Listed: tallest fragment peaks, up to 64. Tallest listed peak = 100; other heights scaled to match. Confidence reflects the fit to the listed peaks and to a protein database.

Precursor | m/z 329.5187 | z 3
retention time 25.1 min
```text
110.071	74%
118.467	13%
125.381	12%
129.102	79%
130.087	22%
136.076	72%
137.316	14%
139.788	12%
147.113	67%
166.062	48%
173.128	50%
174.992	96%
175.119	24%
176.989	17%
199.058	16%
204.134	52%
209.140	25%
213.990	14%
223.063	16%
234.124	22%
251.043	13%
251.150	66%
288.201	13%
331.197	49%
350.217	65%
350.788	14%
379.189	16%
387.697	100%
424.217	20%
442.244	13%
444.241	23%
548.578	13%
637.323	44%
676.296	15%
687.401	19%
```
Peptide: VIHVNGYGK (high)
Modifications: none; Molecular formula: C45H71N13O12; Calculated mass: 985.5345 Da; Measured neutral mass: 985.534 Da
What each peak is:
  110.071 imm. H
  129.102 y1-H2O
  130.087 y1-NH3
  136.076 imm. Y
  147.113 y1
  204.134 y2
  251.150 int(IH)
  350.217 b3
  387.697 y7^2
  424.217 y4
  444.241 y8^2
  637.323 y6

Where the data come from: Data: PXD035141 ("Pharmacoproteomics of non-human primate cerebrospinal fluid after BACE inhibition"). Sampled organism(s): Macaca mulatta. The sample: material: cerebrospinal fluid. enzyme=trypsin. Recorded with HCD fragmentation (instrument: Q Exactive).